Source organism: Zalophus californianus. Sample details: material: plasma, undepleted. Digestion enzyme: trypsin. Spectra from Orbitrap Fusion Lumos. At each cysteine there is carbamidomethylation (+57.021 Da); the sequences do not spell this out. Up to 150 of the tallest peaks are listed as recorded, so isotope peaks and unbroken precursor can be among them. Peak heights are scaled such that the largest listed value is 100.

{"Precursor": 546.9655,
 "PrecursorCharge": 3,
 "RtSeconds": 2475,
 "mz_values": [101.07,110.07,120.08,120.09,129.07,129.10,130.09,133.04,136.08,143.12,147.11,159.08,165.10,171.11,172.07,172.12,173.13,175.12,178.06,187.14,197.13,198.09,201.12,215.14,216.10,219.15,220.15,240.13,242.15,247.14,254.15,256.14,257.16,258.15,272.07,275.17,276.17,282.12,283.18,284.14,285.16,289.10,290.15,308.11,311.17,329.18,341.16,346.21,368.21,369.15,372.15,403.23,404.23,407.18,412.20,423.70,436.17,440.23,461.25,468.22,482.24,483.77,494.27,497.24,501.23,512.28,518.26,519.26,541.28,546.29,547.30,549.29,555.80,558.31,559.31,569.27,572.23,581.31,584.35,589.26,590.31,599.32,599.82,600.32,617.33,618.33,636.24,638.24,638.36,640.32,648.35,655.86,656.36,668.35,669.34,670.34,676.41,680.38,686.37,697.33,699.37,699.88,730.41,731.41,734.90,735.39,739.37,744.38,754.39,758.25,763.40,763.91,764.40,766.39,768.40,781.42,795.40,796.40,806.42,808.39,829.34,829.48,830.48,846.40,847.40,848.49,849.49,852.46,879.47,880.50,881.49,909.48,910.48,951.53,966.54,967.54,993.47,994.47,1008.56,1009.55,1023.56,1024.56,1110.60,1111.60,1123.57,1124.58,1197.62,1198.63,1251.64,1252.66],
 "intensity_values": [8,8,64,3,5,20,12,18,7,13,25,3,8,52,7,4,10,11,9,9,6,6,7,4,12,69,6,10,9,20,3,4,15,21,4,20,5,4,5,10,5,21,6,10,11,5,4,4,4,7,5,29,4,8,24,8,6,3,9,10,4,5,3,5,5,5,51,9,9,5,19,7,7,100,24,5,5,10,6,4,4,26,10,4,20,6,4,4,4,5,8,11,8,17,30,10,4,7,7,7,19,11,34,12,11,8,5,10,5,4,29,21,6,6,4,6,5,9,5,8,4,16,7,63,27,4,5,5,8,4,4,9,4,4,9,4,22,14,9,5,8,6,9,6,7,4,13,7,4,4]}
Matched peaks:
147.11,y1
275.17,y2
346.21,y3
403.23,y4
518.26,y5
617.33,y6
730.41,y7
829.48,y8
966.54,y9
483.77,y9^2
1023.56,y10
512.28,y10^2
1110.60,y11
555.80,y11^2
1197.62,y12
599.32,y12^2
655.86,y13^2
699.37,y14^2
734.90,y15^2
763.40,y16^2
171.11,b2
242.15,b3
329.18,b4
909.48,b10
129.10,y1-H2O
130.09,y1-NH3
257.16,y2-H2O
258.15,y2-NH3
501.23,y5-NH3
590.31,y12-H2O^2
754.39,y16-H2O^2
311.17,b4-H2O
143.12,a2
881.49,a10
198.09,internal GAS-H2O
216.10,internal GAS
282.12,internal SGH
369.15,internal SSGH
372.15,internal N(+0.98)GAQ
101.07,imm(Q)
110.07,imm(H)
172.12,b2 isotope
404.23,y4 isotope
519.26,y5 isotope
599.82,y12^2 isotope
600.32,y12^2 2nd isotope
618.33,y6 isotope
656.36,y13^2 isotope
699.88,y14^2 isotope
731.41,y7 isotope
735.39,y15^2 isotope
763.91,y16^2 isotope
830.48,y8 isotope
910.48,b10 isotope
967.54,y9 isotope
1024.56,y10 isotope
1111.60,y11 isotope
1198.63,y12 isotope
What it could be: {"LGASLSSGHVLVN(+0.98)GAQK": "99%"}
Chemical formula: C70H119N21O24
Error: +0.6 ppm
Explained intensity: 42%
Backbone bonds with an ion: 16 of 16
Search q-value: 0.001
From protein: Phosphatidylinositol-glycan-specific phospholipase D (GPLD1, A0A6J2DMD4)
Taxon: Zalophus californianus
Precursor neutral mass: 1637.875 Da
Order not fixed by the main ion series: none